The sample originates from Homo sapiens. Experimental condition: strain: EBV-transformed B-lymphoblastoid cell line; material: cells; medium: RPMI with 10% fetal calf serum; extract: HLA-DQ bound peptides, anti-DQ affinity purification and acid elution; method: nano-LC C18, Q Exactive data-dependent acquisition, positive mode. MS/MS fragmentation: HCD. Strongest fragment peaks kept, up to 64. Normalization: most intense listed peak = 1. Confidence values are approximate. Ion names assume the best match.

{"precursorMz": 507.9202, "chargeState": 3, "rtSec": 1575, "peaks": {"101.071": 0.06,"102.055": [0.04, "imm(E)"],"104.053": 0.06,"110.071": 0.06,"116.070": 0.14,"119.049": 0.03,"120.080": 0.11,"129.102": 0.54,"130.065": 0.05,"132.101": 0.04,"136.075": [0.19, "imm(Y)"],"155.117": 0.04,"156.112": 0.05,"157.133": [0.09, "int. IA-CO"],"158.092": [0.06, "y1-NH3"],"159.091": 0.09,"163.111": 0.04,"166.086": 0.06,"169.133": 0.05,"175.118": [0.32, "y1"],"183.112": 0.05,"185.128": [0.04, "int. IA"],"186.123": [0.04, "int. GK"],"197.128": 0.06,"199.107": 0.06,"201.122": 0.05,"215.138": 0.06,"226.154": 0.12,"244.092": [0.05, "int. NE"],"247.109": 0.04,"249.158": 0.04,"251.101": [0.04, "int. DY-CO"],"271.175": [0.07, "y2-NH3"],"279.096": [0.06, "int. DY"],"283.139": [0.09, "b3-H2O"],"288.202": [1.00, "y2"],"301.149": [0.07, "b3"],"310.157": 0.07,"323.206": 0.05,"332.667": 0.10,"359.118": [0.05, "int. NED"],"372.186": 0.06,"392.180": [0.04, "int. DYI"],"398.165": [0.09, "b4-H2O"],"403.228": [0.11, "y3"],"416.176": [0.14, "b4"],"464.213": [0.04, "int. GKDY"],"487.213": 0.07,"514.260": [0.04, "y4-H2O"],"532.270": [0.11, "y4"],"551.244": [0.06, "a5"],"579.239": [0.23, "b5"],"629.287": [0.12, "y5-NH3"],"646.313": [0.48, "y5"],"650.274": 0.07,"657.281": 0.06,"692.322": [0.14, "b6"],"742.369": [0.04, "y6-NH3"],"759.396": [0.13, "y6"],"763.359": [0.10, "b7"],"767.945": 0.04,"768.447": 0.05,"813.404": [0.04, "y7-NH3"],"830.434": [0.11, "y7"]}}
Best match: DGKDYIALNEDLR - moderate, 70% / DGKDYLALNEDLR - very weak, 25%
The sequence fits with Ile and with Leu.
Observed mass: 1520.739 Da